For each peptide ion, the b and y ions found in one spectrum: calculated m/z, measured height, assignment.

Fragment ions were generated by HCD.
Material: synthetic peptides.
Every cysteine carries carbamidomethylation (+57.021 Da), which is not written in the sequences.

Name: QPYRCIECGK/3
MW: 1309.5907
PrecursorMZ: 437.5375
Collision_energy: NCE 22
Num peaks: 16
147.113 38 y1
204.134 61 y2
247.107 19 y4++
273.145 28 b4++
303.649 29 y5++
364.165 221 y3
383.665 19 y6++
389.182 7 b3
461.715 726 y7++
493.208 999 y4
543.247 233 y8++
545.283 101 b4
582.750 107 b9++
591.773 102 y9++
606.292 142 y5
766.322 86 y6

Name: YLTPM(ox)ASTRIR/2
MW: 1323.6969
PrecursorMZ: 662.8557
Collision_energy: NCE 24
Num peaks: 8
175.119 426 y1
277.155 273 b2
378.202 241 b3
474.258 999 y8++
524.782 416 y9++
581.324 97 y10++
947.509 203 y8
1150.593 263 b10

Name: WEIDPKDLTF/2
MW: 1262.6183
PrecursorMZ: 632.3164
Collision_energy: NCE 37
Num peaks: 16
166.086 773 y1
267.134 349 y2
316.129 920 b2
360.700 12 y6++
429.213 47 b3
495.245 12 y4
544.240 71 b4
623.340 152 y5
641.293 18 b5
720.393 999 y6
769.388 19 b6
835.420 56 y7
884.415 51 b7
948.504 25 y8
997.499 29 b8
1077.546 23 y9

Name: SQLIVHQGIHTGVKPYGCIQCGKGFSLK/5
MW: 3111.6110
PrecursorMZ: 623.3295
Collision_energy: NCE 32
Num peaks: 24
147.113 320 y1
216.098 999 b2
260.197 54 y2
329.182 276 b3
347.229 41 y3
442.266 50 b4
448.737 34 y8++
512.766 32 y9++
538.930 126 y14+++
551.319 124 y5
569.308 45 y10++
581.629 44 y15+++
649.323 61 y11++
659.344 56 b18+++
667.341 94 y18+++
677.834 64 y12++
713.028 33 y19+++
759.366 128 y13++
769.729 63 y21+++
807.892 252 y14++
812.416 116 y22+++
858.102 59 y23+++
896.466 122 y8
1024.524 66 y9

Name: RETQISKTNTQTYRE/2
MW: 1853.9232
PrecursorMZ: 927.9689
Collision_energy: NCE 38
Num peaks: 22
286.151 446 b2
304.162 289 y2
387.199 195 b3
467.225 198 y3
515.257 361 b4
568.273 255 y4
580.307 144 b10++
628.341 631 b5
644.336 169 b11++
696.331 154 y5
715.373 497 b6
797.379 204 y6
843.468 359 b7
854.442 836 b14++
911.422 661 y7
944.516 168 b8
1012.469 392 y8
1058.559 245 b9
1140.564 339 y9
1227.596 999 y10
1340.680 379 y11
1569.787 299 y13